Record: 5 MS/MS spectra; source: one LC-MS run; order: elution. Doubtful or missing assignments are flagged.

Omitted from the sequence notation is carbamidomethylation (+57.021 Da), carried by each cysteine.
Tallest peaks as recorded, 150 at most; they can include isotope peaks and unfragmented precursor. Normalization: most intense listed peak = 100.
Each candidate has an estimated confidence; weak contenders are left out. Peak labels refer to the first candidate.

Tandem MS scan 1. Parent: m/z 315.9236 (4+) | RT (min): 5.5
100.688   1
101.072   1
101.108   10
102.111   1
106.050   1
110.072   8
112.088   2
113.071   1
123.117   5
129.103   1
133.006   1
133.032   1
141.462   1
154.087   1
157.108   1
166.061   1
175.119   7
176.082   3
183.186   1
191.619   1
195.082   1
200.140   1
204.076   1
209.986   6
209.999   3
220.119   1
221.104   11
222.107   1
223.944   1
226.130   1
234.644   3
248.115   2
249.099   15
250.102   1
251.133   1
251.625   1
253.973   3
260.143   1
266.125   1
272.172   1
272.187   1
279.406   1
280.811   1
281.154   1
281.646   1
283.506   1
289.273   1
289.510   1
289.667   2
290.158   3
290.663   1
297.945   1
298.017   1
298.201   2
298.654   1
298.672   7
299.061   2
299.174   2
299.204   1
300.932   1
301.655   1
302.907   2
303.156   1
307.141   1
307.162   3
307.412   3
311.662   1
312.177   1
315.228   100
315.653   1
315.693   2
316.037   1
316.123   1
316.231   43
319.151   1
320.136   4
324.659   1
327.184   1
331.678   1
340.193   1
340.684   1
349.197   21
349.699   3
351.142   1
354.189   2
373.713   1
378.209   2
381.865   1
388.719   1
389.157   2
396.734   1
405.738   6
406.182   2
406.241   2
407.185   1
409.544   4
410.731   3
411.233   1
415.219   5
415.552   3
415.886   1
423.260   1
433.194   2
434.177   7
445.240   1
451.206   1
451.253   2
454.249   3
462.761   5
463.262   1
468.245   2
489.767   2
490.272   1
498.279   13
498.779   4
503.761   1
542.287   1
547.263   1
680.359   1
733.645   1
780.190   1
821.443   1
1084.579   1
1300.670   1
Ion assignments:
175.119: y1 +R
234.644: y3^2+ +HR
298.672: y4^2+ +Q
349.197: y5^2+ +T
405.738: y6^2+ +L
462.761: y7^2+ +N
498.279: y8^2+ +A
378.209: y9^3+ +H
266.125: b2 +QH
451.206: b4 +AN
157.108: y1-18
451.253: y3-17
226.130: y3-17^2+
290.158: y4-17^2+
680.359: y5-17
340.193: y5-18^2+
340.684: y5-17^2+
396.734: y6-18^2+
454.249: y7-17^2+
489.767: y8-17^2+
248.115: b2-18
249.099: b2-17
319.151: b3-18
320.136: b3-17
433.194: b4-18
434.177: b4-17
547.263: b5-17
324.659: b6-17^2+
101.072: a1
299.174: internal ANL
110.072: immonium H
112.088: immonium R-17
250.102: b2-17 13C
349.699: y5^2+ 13C
406.241: y6^2+ 13C
463.262: y7^2+ 13C
490.272: y8-17^2+ 13C
498.779: y8^2+ 13C
Likeliest peptide: QHANLTQHRR
P(correct): 0.99
Could also be: none
Modifications: none
Molecular formula: C51H85N23O15
Matched intensity: 34%
Cleavages seen: 8 of 9
Measured neutral mass: 1259.665 Da

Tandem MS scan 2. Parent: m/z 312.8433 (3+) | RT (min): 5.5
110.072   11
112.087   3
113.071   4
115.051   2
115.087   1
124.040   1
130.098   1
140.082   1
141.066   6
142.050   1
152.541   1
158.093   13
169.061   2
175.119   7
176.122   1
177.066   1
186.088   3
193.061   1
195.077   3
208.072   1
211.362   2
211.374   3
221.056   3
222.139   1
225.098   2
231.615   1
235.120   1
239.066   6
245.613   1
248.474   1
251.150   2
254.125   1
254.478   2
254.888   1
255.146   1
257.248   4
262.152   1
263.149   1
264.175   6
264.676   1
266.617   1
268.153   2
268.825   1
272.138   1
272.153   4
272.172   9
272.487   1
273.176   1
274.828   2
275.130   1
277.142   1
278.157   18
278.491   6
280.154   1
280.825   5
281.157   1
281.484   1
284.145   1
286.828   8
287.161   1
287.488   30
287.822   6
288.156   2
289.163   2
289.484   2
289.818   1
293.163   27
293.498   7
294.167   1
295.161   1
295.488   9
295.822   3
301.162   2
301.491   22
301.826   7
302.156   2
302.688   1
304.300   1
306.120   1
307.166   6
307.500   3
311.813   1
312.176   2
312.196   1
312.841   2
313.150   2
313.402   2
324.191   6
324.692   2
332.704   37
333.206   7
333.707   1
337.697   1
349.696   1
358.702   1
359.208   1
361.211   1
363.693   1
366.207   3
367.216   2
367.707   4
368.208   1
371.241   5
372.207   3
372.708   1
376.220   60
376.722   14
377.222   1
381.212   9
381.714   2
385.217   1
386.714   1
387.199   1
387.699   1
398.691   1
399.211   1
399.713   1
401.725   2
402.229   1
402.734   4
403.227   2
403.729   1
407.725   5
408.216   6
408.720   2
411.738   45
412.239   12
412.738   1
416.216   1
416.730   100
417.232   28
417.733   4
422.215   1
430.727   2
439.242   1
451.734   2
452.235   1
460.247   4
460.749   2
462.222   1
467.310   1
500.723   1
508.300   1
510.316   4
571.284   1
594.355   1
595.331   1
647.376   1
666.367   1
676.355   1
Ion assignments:
175.119: y1 +R
272.172: y2 +P
371.241: y3 +V
264.175: y4^2+ +R
332.704: y5^2+ +H
222.139: y5^3+
376.220: y6^2+ +S
251.150: y6^3+
411.738: y7^2+ +A
274.828: y7^3+
186.088: b2 +NA
255.146: y2-17
510.316: y4-17
647.376: y5-17
324.191: y5-17^2+
367.216: y6-18^2+
367.707: y6-17^2+
402.734: y7-18^2+
403.227: y7-17^2+
169.061: b2-17
275.130: b5-17^2+
158.093: a2
307.166: parent-17^3+
312.841: parent^3+
225.098: internal SH
294.167: internal HR
452.235: internal ASHR
110.072: immonium H
112.087: immonium R-17
176.122: y1 13C
264.676: y4^2+ 13C
273.176: y2 13C
307.500: parent-17^3+ 13C
324.692: y5-17^2+ 13C
333.206: y5^2+ 13C
333.707: y5^2+ 13C2
368.208: y6-17^2+ 13C
376.722: y6^2+ 13C
377.222: y6^2+ 13C2
403.729: y7-17^2+ 13C
412.239: y7^2+ 13C
412.738: y7^2+ 13C2
Likeliest peptide: NASHRVPR
P(correct): 0.99
Could also be: none
Modifications: none
Molecular formula: C38H65N17O11
Matched intensity: 41%
Cleavages seen: 7 of 7
Measured neutral mass: 935.508 Da

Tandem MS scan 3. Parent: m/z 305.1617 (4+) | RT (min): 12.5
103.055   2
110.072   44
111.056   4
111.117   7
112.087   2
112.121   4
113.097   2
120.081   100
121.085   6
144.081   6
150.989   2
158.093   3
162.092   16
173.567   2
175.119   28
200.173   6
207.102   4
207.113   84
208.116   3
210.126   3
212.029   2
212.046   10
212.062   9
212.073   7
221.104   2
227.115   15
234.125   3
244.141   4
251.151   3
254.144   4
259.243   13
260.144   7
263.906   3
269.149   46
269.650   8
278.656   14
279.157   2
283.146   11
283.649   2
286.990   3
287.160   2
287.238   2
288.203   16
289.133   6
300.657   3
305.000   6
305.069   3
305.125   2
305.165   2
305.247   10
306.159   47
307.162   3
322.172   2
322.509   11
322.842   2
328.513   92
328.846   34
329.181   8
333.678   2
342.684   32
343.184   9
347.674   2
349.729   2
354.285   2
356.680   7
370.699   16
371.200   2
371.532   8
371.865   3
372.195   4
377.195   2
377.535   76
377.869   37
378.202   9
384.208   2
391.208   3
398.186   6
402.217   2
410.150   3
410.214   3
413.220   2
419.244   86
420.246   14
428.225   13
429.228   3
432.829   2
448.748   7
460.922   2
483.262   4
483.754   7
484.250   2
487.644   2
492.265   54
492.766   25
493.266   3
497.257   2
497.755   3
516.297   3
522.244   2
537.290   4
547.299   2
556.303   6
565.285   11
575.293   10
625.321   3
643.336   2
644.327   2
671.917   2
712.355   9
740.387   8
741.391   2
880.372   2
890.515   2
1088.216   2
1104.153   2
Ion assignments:
175.119: y1 +R
419.244: y3 +LM
210.126: y3^2+
556.303: y4 +H
278.656: y4^2+
643.336: y5 +S
322.172: y5^2+
740.387: y6 +P
370.699: y6^2+
448.748: y7^2+ +R
492.265: y8^2+ +S
328.513: y8^3+
377.535: y9^3+ +F
575.293: b5
158.093: y1-17
289.133: y2-17
402.217: y3-17
625.321: y5-18
483.262: y8-18^2+
483.754: y8-17^2+
207.113: a2
547.299: a5
300.657: parent-18^4+
244.141: internal SR
251.151: internal HL
391.208: internal FSR
428.225: internal SRPS
110.072: immonium H
112.087: immonium R-17
120.081: immonium F
121.085: immonium F 13C
208.116: a2 13C
279.157: y4^2+ 13C
328.846: y8^3+ 13C
329.181: y8^3+ 13C2
371.200: y6^2+ 13C
377.869: y9^3+ 13C
378.202: y9^3+ 13C2
420.246: y3 13C
429.228: internal SRPS 13C
492.766: y8^2+ 13C
493.266: y8^2+ 13C2
741.391: y6 13C
Likeliest peptide: SFSRPSHLMR
P(correct): 0.99
Could also be: none
Modifications: none
Molecular formula: C52H84N18O14S
Matched intensity: 65%
Cleavages seen: 8 of 9
Measured neutral mass: 1216.618 Da

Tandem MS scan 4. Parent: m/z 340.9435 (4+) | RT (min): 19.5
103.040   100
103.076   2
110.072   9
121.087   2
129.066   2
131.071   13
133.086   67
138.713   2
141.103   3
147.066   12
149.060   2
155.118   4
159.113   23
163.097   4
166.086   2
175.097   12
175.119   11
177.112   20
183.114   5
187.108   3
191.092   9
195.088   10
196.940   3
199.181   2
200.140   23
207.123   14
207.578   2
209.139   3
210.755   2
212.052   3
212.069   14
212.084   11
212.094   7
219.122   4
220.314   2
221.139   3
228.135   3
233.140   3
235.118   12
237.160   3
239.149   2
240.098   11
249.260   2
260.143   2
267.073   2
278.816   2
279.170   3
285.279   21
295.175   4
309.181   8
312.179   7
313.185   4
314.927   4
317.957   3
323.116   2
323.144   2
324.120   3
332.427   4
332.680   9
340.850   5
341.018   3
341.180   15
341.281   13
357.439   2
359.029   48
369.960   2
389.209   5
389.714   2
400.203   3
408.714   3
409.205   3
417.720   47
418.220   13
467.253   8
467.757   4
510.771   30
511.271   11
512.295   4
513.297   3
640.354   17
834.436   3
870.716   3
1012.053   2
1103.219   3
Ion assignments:
175.119: y1 +R
312.179: y2 +H
512.295: y4 +SL
640.354: y5 +Q
389.209: y6^2+ +H
834.436: y7 +G
417.720: y7^2+
278.816: y7^3+
467.253: y8^2+ +V
510.771: y9^2+ +S
228.135: b2 +NL
408.714: y7-18^2+
409.205: y7-17^2+
200.140: a2
323.144: internal GHQ
110.072: immonium H
389.714: y6^2+ 13C
418.220: y7^2+ 13C
467.757: y8^2+ 13C
511.271: y9^2+ 13C
513.297: y4 13C
Likeliest peptide: NLLSVGHQSLHR
P(correct): 0.65
Could also be: NLLSVGHQLSHR [0.25]
Measured neutral mass: 1359.745 Da

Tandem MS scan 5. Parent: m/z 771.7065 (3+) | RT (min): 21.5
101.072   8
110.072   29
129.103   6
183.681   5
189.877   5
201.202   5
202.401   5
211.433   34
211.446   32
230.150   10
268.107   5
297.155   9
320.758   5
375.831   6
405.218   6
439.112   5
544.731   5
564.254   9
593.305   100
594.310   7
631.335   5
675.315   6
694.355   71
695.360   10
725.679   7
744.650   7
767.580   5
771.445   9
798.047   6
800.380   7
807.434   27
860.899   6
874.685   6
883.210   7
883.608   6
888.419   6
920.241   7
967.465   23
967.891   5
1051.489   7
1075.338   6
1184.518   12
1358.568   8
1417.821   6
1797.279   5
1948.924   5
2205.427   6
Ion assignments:
593.305: y5
297.155: y5^2+
694.355: y6 +T
807.434: y7 +I
967.465: y8 +C
564.254: y9^2+ +C
1184.518: y10 +G
1358.568: y12 +SS
230.150: b2 +TK
860.899: b17^2+
101.072: immonium Q
594.310: y5 13C
695.360: y6 13C
Likeliest peptide: TKPVASVSGQSSGCCITPTGYR
P(correct): 0.90
Could also be: none
Modifications: only the fixed ones
Molecular formula: C95H157N29O34S2
Matched intensity: 52%
Cleavages seen: 8 of 21
Measured neutral mass: 2312.098 Da

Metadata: The sample analysed here came from Homo sapiens. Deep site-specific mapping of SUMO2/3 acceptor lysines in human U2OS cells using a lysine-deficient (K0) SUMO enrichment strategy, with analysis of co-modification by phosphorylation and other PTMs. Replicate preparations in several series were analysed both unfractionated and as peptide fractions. Experimental condition: strain: U2OS; material: cells; method: Q Exactive HF; fraction: F6. Proteolytic enzyme: trypsin. The fragments were produced by HCD.